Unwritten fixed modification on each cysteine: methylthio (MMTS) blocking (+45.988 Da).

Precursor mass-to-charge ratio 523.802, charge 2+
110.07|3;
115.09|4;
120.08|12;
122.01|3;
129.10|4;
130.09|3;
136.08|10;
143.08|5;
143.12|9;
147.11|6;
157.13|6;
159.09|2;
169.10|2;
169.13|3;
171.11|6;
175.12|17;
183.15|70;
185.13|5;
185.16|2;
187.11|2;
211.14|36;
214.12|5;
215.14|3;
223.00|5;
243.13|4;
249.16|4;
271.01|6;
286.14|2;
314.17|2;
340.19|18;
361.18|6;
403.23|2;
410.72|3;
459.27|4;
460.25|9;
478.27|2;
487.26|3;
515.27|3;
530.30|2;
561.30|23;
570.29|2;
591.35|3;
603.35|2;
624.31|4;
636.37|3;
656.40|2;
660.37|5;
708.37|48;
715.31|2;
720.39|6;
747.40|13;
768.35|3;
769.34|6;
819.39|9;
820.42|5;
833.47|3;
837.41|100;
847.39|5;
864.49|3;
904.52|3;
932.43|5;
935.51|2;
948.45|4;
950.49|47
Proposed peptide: AAALEIAM[Oxidation]IK (strong, 90%)
Modifications: oxidation on M8
Molecular formula: C46H83N11O14S
Monoisotopic mass: 1045.5842 Da
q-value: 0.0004
Measured neutral mass: 1045.589 Da
Fragment ions: {"115.09": "a2", "129.10": "y1-H2O", "130.09": "y1-NH3", "143.08": "b2", "147.11": "y1", "214.12": "b3", "478.27": "y4", "591.35": "y5", "656.40": "y6-CH4SO", "720.39": "y6", "833.47": "y7", "904.52": "y8"}

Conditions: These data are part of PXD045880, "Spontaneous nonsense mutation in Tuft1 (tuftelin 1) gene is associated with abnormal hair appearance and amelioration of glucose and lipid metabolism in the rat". The material is from Rattus norvegicus. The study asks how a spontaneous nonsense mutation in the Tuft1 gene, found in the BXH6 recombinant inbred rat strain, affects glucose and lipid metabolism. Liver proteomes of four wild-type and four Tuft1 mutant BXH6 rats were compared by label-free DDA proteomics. Proteins were cut into peptides with trypsin. Acquisition details: instrument Orbitrap Exploris 480, fragmentation HCD.